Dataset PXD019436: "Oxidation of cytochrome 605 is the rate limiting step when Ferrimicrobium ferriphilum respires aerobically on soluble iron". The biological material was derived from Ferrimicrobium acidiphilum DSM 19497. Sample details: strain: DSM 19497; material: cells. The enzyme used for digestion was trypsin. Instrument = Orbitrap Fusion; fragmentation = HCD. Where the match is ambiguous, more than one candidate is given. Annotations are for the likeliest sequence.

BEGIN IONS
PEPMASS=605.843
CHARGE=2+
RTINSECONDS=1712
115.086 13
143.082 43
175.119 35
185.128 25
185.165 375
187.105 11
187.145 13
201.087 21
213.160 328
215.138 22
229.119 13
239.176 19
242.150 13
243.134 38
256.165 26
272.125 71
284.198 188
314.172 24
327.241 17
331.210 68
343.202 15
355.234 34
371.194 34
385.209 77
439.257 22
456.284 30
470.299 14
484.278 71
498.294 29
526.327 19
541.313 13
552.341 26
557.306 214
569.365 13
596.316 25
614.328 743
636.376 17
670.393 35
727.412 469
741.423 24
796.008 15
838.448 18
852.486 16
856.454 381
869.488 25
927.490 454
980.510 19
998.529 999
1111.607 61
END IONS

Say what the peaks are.
y10 (998.529) | y6 (614.328) | y7 (727.412) | y9 (927.490) | y8 (856.454) | a2 (185.165) | b2 (213.160) | y5 (557.306) | b3 (284.198) | internal-LAAE (385.209) | b5 (484.278) | internal-AAE (272.125) | y3 (331.210) | y11 (1111.607) | internal-AA (143.082) | internal-EL (243.134) | y1 (175.119) | internal-AELG (371.194) | b4 (355.234) | a5 (456.284) | internal-LAA (256.165) | internal-LA (185.128) | internal-AEL (314.172) | internal-EL-28 (215.138) | internal-AE (201.087) | y10-18 (980.510) | y8-18 (838.448) | b7-18 (636.376) | a4 (327.241) | internal-AA-28 (115.086)

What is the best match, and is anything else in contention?
VLAAELGPQ(deam)GVR, 98%

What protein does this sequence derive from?
3-oxoacyl-[acyl-carrier-protein] reductase FabG (fabG4, A0A0D8FQT8), residues 166 to 177.

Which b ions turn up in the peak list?
b2, b3, b4 and b5.

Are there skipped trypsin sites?
It has none.

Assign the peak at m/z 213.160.
Ion: b2. m/z: 213.160. Corresponds to the first 2 residues (VL), charge 1+.